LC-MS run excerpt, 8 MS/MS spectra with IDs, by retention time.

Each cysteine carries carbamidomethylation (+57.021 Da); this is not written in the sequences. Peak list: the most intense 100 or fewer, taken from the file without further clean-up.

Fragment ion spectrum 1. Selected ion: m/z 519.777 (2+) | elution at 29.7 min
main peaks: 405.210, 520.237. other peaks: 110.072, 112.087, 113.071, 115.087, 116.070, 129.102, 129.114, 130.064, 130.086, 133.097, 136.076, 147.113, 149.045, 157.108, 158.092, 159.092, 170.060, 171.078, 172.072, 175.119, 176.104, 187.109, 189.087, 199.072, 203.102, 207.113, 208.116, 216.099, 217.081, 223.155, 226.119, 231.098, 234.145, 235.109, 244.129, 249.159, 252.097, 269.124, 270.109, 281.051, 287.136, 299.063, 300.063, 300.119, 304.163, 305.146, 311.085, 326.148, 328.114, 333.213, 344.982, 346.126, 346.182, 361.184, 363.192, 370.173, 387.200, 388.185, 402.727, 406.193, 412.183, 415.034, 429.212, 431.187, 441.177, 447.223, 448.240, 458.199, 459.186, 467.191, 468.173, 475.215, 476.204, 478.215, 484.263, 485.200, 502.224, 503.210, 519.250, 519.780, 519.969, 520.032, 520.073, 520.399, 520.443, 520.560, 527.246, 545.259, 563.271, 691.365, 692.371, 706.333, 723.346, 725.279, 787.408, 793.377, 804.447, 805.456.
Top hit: AYIKDDSVK
Estimated probability: 90%
Mods: none
Explained intensity: 6%
Residues whose order the peaks leave open: none
What each peak is: 147.11 is y(1), 333.21 is y(3), 448.24 is y(4), 563.27 is y(5), 691.37 is y(6), 346.18 is y(6)++, 804.45 is y(7), 402.73 is y(7)++, 484.26 is y(8)++, 235.11 is b(2), 706.33 is b(6), 793.38 is b(7), 129.10 is y(1)-H2O, 130.09 is y(1)-NH3, 545.26 is y(5)-H2O, 388.19 is b(7)-H2O++, 207.11 is a(2), 519.78 is precursor++, 136.08 is Y immonium, 208.12 is a(2) isotope, 692.37 is y(6) isotope, 805.46 is y(7) isotope

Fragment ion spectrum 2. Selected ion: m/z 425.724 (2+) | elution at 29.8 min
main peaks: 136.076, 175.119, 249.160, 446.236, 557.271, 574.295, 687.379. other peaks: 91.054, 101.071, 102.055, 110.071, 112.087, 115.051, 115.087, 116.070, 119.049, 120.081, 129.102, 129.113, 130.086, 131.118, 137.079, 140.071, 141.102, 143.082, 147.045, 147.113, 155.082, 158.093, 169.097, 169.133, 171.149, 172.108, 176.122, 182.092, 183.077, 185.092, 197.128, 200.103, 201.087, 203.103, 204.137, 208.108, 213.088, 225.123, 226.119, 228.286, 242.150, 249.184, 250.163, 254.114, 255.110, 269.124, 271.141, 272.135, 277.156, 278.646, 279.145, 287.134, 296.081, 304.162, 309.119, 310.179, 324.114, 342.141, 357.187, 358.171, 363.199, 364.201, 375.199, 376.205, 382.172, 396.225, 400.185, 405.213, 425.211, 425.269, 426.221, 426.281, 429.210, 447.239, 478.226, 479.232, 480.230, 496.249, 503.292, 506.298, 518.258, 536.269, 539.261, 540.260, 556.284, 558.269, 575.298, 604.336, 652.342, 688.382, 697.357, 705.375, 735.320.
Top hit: YLQAAER
Estimated probability: 99%
Mods: none
Explained intensity: 79%
Residues whose order the peaks leave open: none
What each peak is: 175.12 is y(1), 304.16 is y(2), 375.20 is y(3), 446.24 is y(4), 574.30 is y(5), 687.38 is y(6), 277.16 is b(2), 405.21 is b(3), 158.09 is y(1)-NH3, 287.13 is y(2)-NH3, 357.19 is y(3)-H2O, 358.17 is y(3)-NH3, 429.21 is y(4)-NH3, 556.28 is y(5)-H2O, 557.27 is y(5)-NH3, 278.65 is y(5)-H2O++, 249.16 is a(2), 115.09 is AA-CO internal, 143.08 is AA internal, 172.11 is QA-CO internal, 183.08 is AE-H2O internal, 200.10 is QA internal, 201.09 is AE internal, 242.15 is LQ internal, 271.14 is QAA internal, 400.19 is QAAE internal, 101.07 is Q immonium, 102.06 is E immonium, 112.09 is R-NH3 immonium, 129.11 is R immonium, 136.08 is Y immonium, 137.08 is Y immonium isotope, 176.12 is y(1) isotope, 250.16 is a(2) isotope, 279.15 is y(5)-H2O++ isotope, 376.21 is y(3) isotope, 447.24 is y(4) isotope, 558.27 is y(5)-NH3 isotope, 575.30 is y(5) isotope, 688.38 is y(6) isotope

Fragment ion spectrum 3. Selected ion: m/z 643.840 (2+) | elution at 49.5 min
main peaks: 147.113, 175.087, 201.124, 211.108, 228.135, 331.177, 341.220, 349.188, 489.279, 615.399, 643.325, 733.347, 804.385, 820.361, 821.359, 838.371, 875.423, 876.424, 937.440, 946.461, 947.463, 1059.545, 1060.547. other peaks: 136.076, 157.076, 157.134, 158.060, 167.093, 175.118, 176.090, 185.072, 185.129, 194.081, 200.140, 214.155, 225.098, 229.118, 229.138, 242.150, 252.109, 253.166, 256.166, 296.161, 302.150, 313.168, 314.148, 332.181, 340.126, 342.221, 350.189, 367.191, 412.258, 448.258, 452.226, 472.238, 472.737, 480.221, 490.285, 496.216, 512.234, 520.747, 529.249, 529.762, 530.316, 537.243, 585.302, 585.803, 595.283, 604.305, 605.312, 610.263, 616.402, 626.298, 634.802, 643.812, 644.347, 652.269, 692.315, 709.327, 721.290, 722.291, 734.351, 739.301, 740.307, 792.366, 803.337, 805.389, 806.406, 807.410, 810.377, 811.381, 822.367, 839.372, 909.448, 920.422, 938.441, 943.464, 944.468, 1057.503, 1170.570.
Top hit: VQLAAAEDSQVR
Estimated probability: 99%
Mods: none
Explained intensity: 51%
Residues whose order the peaks leave open: V1-Q2, S9-V11
What each peak is: 175.12 is y(1), 489.28 is y(4), 604.31 is y(5), 733.35 is y(6), 804.39 is y(7), 875.42 is y(8), 946.46 is y(9), 1059.55 is y(10), 228.14 is b(2), 341.22 is b(3), 412.26 is b(4), 1170.57 is y(11)-NH3, 585.30 is y(11)-H2O++, 211.11 is b(2)-NH3, 200.14 is a(2), 157.13 is LA-CO internal, 185.13 is LA internal, 214.16 is QL-CO internal, 242.15 is QL internal, 256.17 is LAA internal, 229.14 is b(2) isotope, 342.22 is b(3) isotope, 490.29 is y(4) isotope, 585.80 is y(11)-H2O++ isotope, 605.31 is y(5) isotope, 734.35 is y(6) isotope, 805.39 is y(7) isotope, 876.42 is y(8) isotope, 947.46 is y(9) isotope, 1060.55 is y(10) isotope

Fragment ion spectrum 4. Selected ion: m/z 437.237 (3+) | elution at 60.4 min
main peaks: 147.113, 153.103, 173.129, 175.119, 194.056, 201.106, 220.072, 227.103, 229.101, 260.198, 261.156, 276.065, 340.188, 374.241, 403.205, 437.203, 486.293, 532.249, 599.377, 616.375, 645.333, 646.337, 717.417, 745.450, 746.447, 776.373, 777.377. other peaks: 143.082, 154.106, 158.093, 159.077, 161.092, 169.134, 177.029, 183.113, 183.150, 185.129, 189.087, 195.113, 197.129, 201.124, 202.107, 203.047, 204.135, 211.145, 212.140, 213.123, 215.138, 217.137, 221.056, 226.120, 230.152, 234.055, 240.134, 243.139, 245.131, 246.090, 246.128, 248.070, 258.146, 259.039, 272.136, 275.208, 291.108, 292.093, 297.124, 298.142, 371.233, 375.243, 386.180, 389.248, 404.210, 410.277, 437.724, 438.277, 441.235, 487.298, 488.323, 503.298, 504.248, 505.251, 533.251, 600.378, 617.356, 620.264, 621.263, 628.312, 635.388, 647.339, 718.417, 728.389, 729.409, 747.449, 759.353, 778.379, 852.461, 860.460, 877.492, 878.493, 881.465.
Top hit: TSLMNQFVNKK
Estimated probability: 90%
Mods: none
Explained intensity: 7%
Residues whose order the peaks leave open: T1-S2, L3-M4, N5-Q6
What each peak is: 147.11 is y(1), 275.21 is y(2), 389.25 is y(3), 488.32 is y(4), 635.39 is y(5), 877.49 is y(7), 189.09 is b(2), 860.46 is y(7)-NH3, 161.09 is a(2), 878.49 is y(7) isotope

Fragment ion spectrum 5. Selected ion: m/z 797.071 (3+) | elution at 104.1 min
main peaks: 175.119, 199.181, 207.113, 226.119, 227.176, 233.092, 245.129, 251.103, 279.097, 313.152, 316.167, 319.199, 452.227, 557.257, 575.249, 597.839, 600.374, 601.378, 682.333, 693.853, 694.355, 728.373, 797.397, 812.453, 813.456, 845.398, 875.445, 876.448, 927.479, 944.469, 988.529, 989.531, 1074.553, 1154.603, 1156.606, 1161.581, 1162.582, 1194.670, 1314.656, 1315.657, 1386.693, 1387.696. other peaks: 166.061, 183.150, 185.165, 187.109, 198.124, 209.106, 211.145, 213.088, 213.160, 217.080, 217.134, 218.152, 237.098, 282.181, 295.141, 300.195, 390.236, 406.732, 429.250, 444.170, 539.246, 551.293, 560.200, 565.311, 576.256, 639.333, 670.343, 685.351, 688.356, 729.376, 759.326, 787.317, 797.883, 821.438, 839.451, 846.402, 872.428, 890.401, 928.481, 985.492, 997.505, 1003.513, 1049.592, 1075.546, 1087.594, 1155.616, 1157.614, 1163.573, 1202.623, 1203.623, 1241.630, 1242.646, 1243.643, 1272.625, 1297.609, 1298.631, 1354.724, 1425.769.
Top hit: IISESGTPFAPQSFDPDPLATAK
Estimated probability: 99%
Mods: none
Explained intensity: 41%
Residues whose order the peaks leave open: S3-T7, P8-A10, P11-Q12, P16-D17, P18-L19, A22-K23
What each peak is: 218.15 is y(2), 319.20 is y(3), 390.24 is y(4), 600.37 is y(6), 812.45 is y(8), 406.73 is y(8)++, 927.48 is y(9), 1074.55 is y(10), 1161.58 is y(11), 1386.69 is y(13), 693.85 is y(13)++, 227.18 is b(2), 688.36 is b(7), 1003.51 is b(10), 187.11 is y(4)-NH3++, 1272.63 is y(12)-NH3, 670.34 is b(7)-H2O, 985.49 is b(10)-H2O, 1298.63 is b(13)-NH3, 199.18 is a(2), 282.18 is PLA internal, 295.14 is PQS-H2O internal, 313.15 is PQS internal, 316.17 is PFA internal, 575.25 is PQSFD internal, 576.26 is PQSFD internal isotope, 601.38 is y(6) isotope, 694.36 is y(13)++ isotope, 813.46 is y(8) isotope, 928.48 is y(9) isotope, 1162.58 is y(11) isotope, 1387.70 is y(13) isotope
Further peaks fit a co-eluting peptide: YDNDVLFYIYNR [z=2] - 175.12 is y(1), 279.10 is b(2), 452.23 is y(3), 565.31 is y(4), 728.37 is y(5), 875.45 is y(6), 988.53 is y(7), 1087.59 is y(8), 1202.62 is y(9)

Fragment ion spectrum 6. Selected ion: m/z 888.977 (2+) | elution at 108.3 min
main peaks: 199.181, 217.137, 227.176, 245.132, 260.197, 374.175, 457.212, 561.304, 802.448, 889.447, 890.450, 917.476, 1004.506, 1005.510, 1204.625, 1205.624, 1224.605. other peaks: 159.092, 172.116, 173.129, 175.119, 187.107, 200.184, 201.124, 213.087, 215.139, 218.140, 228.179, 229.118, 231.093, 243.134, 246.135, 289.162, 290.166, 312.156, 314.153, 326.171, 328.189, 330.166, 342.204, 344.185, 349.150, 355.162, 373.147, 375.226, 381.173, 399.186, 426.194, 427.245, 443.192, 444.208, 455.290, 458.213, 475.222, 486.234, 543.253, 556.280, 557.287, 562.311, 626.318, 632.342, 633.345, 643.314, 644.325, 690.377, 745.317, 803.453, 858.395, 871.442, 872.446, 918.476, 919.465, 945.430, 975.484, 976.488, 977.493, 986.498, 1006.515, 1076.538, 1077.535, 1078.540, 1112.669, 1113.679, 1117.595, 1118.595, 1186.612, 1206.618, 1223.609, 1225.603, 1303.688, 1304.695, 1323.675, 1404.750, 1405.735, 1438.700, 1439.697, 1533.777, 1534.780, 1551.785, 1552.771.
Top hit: LILDVFTGTQMHFVR
Estimated probability: 90%
Mods: none
Explained intensity: 9%
Residues whose order the peaks leave open: L3-D4, G8-V14
What each peak is: 175.12 is y(1), 975.48 is y(8), 1076.54 is y(9), 1223.61 is y(10), 227.18 is b(2), 455.29 is b(4), 1533.78 is y(13)-NH3, 199.18 is a(2), 200.18 is a(2) isotope, 228.18 is b(2) isotope, 1534.78 is y(13)-NH3 isotope

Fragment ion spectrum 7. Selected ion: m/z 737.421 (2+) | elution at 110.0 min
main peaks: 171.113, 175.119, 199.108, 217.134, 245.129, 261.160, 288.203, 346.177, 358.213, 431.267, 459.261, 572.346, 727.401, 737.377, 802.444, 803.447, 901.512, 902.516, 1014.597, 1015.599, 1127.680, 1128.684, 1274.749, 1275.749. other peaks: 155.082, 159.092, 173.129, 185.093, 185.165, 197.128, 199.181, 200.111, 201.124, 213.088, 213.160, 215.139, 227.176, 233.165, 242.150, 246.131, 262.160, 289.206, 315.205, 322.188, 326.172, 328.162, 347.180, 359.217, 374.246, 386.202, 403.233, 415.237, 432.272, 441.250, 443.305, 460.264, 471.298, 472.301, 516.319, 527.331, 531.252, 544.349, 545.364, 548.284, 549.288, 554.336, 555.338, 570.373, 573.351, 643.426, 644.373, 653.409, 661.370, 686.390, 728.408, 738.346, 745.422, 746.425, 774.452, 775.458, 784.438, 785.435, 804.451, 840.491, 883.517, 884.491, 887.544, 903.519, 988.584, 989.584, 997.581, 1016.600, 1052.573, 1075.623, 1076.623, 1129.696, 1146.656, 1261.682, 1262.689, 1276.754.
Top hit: VLDASTILIPEFR
Estimated probability: 90%
Mods: none
Explained intensity: 10%
Residues whose order the peaks leave open: V1-L2, P10-E11
What each peak is: 175.12 is y(1), 322.19 is y(2), 548.28 is y(4), 661.37 is y(5), 774.45 is y(6), 887.54 is y(7), 988.58 is y(8), 1075.62 is y(9), 1146.66 is y(10), 1261.68 is y(11), 213.16 is b(2), 531.25 is y(4)-NH3, 185.17 is a(2), 549.29 is y(4) isotope, 775.46 is y(6) isotope, 989.58 is y(8) isotope, 1076.62 is y(9) isotope, 1262.69 is y(11) isotope
Further peaks fit a co-eluting peptide: TPFLLVGTQIDLR [z=2] - 199.11 is b(2), 288.20 is y(2), 346.18 is b(3), 403.23 is y(3), 459.26 is b(4), 516.32 is y(4), 572.35 is b(5), 644.37 is y(5), 745.42 is y(6), 802.44 is y(7), 901.51 is y(8), 1014.60 is y(9), 1127.68 is y(10), 1274.75 is y(11)

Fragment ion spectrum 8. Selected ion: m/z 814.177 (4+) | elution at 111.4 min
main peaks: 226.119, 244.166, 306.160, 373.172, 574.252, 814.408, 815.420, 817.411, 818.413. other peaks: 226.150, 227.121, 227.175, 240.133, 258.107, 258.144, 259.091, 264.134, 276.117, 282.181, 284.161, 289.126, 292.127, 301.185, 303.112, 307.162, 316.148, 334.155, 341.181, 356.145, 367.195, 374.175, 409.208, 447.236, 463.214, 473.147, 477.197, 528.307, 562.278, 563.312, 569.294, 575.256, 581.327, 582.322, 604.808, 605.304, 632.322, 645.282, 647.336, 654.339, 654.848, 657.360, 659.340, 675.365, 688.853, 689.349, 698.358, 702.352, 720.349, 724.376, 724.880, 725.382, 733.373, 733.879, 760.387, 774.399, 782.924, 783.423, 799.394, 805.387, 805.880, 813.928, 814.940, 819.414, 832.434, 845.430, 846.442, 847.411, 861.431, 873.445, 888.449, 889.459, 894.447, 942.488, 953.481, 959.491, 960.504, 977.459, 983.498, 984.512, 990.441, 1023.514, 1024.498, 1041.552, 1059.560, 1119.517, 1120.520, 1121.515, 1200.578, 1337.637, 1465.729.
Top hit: WFLTVAHQPQVSAVVGSLTLCAAPPTYDPK
Estimated probability: 99%
Mods: only the fixed ones
Explained intensity: 45%
Residues whose order the peaks leave open: W1-F2, T4-Q8, P9-Q10, S12-A13, V15-L20, P25-D28, P29-K30
What each peak is: 244.17 is y(2), 720.35 is y(6), 817.41 is y(7), 409.21 is y(7)++, 888.45 is y(8), 959.49 is y(9), 1119.52 is y(10), 845.43 is y(16)++, 1023.51 is y(20)++, 334.16 is b(2), 447.24 is b(3), 983.50 is b(8), 604.81 is b(10)++, 654.34 is b(11)++, 733.37 is b(13)++, 782.92 is b(14)++, 341.18 is y(3)-H2O, 605.30 is y(5)-H2O, 702.35 is y(6)-H2O, 799.39 is y(7)-H2O, 316.15 is b(2)-H2O, 688.85 is b(12)-H2O++, 689.35 is b(12)-NH3++, 724.38 is b(13)-H2O++, 774.40 is b(14)-NH3++, 1059.56 is b(20)-NH3++, 306.16 is a(2), 240.13 is AAP internal, 258.14 is VSA internal, 303.11 is CAA internal, 367.20 is APPT internal, 477.20 is PTYD internal, 574.25 is PPTYD internal, 582.32 is PQVSAV internal, 307.16 is a(2) isotope, 575.26 is PPTYD internal isotope, 724.88 is b(13)-H2O++ isotope, 725.38 is b(13)-H2O++ 2nd isotope, 733.88 is b(13)++ isotope, 783.42 is b(14)++ isotope, 818.41 is y(7) isotope, 819.41 is y(7) 2nd isotope, 889.46 is y(8) isotope, 1120.52 is y(10) isotope, 1121.52 is y(10) 2nd isotope

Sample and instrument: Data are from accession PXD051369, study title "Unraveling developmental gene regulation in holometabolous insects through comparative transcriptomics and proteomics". The origin of the sample is Bombyx mori. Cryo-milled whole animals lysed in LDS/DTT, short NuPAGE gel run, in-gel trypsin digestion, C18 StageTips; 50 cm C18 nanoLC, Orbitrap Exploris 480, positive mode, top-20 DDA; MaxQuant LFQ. Recorded for this sample: material: whole animal; time: egg, freshly laid (white); stage: egg. The digestion used trypsin. Acquisition details: instrument Orbitrap Exploris 480, fragmentation HCD.